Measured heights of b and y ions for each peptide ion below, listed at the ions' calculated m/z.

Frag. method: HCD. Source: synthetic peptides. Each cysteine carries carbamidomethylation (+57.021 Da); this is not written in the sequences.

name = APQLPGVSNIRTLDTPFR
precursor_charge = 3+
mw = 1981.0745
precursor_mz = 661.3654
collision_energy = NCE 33
# m/z, Rel. Int., label
169.097, 300, b2
175.119, 400, y1
297.156, 900, b3
410.240, 600, b4
419.240, 200, y3
520.288, 2800, y4
660.357, 200, y11++
738.402, 600, y13++
786.928, 10000, y14++
843.470, 1899, y15++
849.446, 100, y7
907.500, 1200, y16++
END

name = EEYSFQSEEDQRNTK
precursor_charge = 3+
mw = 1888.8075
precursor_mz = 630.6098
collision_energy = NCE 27
# m/z, Rel. Int., label
147.113, 100, y1
248.160, 100, y2
259.092, 1200, b2
323.685, 400, y5++
381.199, 100, y6++
445.720, 300, y7++
510.241, 400, y8++
553.757, 4199, y9++
617.787, 4600, y10++
646.363, 600, y5
691.321, 6802, y11++
734.837, 10000, y12++
761.390, 200, y6
816.368, 6099, y13++
880.890, 400, y14++
890.433, 200, y7
1019.475, 200, y8
1106.507, 400, y9
END

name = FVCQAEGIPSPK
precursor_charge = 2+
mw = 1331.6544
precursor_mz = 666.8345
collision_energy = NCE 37
# m/z, Rel. Int., label
147.113, 700, y1
244.166, 7900, y2
247.144, 1700, b2
331.198, 1500, y3
407.175, 900, b3
428.250, 10000, y4
541.334, 500, y5
598.356, 2100, y6
727.398, 1700, y7
798.436, 3401, y8
926.494, 800, y9
1086.525, 1600, y10
END

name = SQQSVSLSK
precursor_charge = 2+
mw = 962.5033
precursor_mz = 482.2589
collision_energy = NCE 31
# m/z, Rel. Int., label
147.113, 1400, y1
216.098, 10000, b2
234.145, 4099, y2
344.156, 900, b3
347.229, 1600, y3
431.188, 300, b4
434.261, 5298, y4
533.329, 2200, y5
620.361, 7500, y6
748.420, 10000, y7
END

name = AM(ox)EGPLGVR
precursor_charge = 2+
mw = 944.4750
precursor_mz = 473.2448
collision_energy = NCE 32
# m/z, Rel. Int., label
175.119, 1000, y1
219.080, 2800, b2
271.176, 300, y5++
274.187, 200, y2
331.209, 1700, y3
348.122, 500, b3
405.144, 200, b4
437.726, 600, y8++
444.293, 300, y4
541.346, 3101, y5
598.367, 6602, y6
727.410, 10000, y7
END

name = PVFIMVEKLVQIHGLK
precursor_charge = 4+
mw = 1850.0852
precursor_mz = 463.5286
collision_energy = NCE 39
# m/z, Rel. Int., label
147.113, 4299, y1
197.128, 8198, b2
227.642, 800, y4++
260.197, 1100, y2
317.218, 5601, y3
344.197, 10000, b3
397.748, 400, y7++
454.277, 7900, y4
457.281, 4099, b4
518.337, 1300, y9++
531.306, 300, b14+++
567.361, 3201, y5
582.859, 900, y10++
588.321, 1600, b5
632.393, 500, y11++
687.390, 500, b6
695.420, 3101, y6
697.913, 1100, y12++
699.415, 300, b12++
754.455, 200, y13++
794.488, 5400, y7
816.432, 400, b7
907.572, 5200, y8
944.527, 300, b8
1035.667, 1500, y9
1164.710, 1300, y10
1263.778, 600, y11
END

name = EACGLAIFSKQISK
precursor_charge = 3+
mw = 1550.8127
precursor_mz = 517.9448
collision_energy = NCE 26
# m/z, Rel. Int., label
147.113, 200, y1
201.087, 300, b2
234.145, 400, y2
345.711, 200, y6++
347.229, 100, y3
361.118, 100, b3
419.245, 1300, y7++
475.287, 300, y4
475.787, 1200, y8++
511.306, 4600, y9++
567.848, 1500, y10++
596.358, 10000, y11++
603.382, 200, y5
676.374, 4299, y12++
690.414, 800, y6
711.892, 600, y13++
837.483, 1500, y7
950.567, 400, y8
1021.604, 300, y9
END

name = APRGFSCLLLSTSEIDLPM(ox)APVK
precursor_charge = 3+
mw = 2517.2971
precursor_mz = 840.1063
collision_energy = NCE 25
# m/z, Rel. Int., label
147.113, 300, y1
325.198, 200, b3
329.683, 200, y6++
343.234, 2200, y3
386.225, 200, y7++
388.679, 200, b7++
414.271, 800, y4
445.221, 2300, b8++
500.281, 200, y9++
501.763, 4800, b9++
529.288, 300, b5
558.305, 2600, b10++
561.307, 300, y5
601.821, 1600, b11++
608.318, 100, y11++
616.320, 400, b6
652.345, 500, b12++
658.359, 10000, y6
658.842, 300, y12++
695.861, 300, b13++
702.358, 200, y13++
760.382, 2400, b14++
771.443, 3201, y7
776.351, 500, b7
816.924, 600, b15++
874.438, 2800, b16++
886.470, 8901, y8
889.435, 3101, b8
930.980, 800, b17++
999.554, 5698, y9
1002.519, 5000, b9
1053.024, 200, b19++
1088.542, 300, b20++
1115.603, 3501, b10
1128.597, 3000, y10
1186.603, 100, b22++
1202.635, 1300, b11
1215.629, 3501, y11
1303.683, 900, b12
1316.677, 1500, y12
1390.715, 400, b13
1403.709, 2200, y13
1516.793, 500, y14
1519.757, 600, b14
1747.868, 100, b16
1860.952, 200, b17
END